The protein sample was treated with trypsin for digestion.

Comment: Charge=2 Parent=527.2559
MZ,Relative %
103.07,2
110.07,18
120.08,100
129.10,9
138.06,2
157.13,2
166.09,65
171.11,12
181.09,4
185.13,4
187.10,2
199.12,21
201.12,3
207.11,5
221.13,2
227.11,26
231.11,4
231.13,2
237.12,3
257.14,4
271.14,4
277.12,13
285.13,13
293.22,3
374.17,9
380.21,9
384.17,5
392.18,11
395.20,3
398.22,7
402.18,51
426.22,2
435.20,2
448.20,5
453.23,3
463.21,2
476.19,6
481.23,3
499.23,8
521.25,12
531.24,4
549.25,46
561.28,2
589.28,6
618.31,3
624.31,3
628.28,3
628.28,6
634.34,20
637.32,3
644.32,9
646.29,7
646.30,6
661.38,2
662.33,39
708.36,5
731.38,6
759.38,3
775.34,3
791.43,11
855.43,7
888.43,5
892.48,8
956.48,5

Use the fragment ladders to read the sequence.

The precursor sits at m/z 527.2559 with charge 2+, so the neutral mass is 1052.497 Da.

b ions in order from the N-terminus, measured from a proton (1.007):
b 402.18: +401.17 = residues left unassigned
b 549.25: +147.07 = F
b 662.33: +113.08 = L/I
b 759.38: +97.05 = P
b 888.43: +129.05 = E
Whole peptide (MH+, less water) minus the last b ion: 147.06 = F

Putting the steps together: [401.17 Da]FLPEF. This is not a full sequence. Read L as L or I.

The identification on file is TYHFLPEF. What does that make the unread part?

401.17 = TYH (calculated 401.170)
Its calculated mass is 1052.497 Da, and the precursor gives 1052.497.

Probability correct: 99%
Peak annotations: 120.08 [immonium F]; 166.09 [y1]; 402.18 [b3]; 549.25 [b4]; 662.33 [b5]; 634.34 [a5]; 110.07 [immonium H]; 277.12 [y2-H2O]; 285.13 [int HF]; 521.25 [a4]; 392.18 [y3]; 644.32 [b5-H2O]; 374.17 [y3-H2O]; 398.22 [int HFL]; 731.38 [a6]; 384.17 [b3-H2O]; 448.20 [int YHF]; 888.43 [b7]; 257.14 [int HF-CO]; 531.24 [b4-H2O]; 759.38 [b6]; 395.20 [y6++]; 237.12 [a2]; 561.28 [int YHFL]